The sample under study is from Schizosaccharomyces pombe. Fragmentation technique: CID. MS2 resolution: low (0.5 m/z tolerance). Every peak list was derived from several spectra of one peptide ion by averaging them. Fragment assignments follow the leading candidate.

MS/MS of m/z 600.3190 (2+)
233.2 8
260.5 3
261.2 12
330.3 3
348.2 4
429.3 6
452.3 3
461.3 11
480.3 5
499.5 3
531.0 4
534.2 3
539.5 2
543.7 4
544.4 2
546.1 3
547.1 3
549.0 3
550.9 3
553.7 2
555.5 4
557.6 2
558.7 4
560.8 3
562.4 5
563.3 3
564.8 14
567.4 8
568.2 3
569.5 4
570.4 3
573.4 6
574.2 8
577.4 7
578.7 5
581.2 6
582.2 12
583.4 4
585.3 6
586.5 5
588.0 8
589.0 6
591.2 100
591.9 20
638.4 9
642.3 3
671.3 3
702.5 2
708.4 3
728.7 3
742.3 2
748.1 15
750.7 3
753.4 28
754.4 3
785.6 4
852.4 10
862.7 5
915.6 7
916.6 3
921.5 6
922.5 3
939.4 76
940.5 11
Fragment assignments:
| m/z | ion |
|---|---|
| 480.3 | y4+ |
| 567.4 | y5+ |
| 638.4 | y6+ |
| 753.4 | y7+ |
| 852.4 | y8+ |
| 939.4 | y9+ |
| 261.2 | b2+ |
| 348.2 | b3+ |
| 562.4 | b5+ |
| 940.5 | b9+ |
| 921.5 | y9-H2O+ |
| 461.3 | y9-H2O++ |
| 330.3 | b3-H2O+ |
| 429.3 | b4-H2O+ |
| 233.2 | a2+ |
| 591.2 | p-H2O++ |
| 754.4 | y7+ 13C |
Putative IDs:
1) LFSVDASGYLK (prob. 0.99)
Modified residues: none
Formula: C56H86N12O17
Monoisotopic mass: 1198.6234 Da
Backbone bonds with an ion: 7 of 10
Order not shown by the fragments: L1-F2, G8-Y9, L10-K11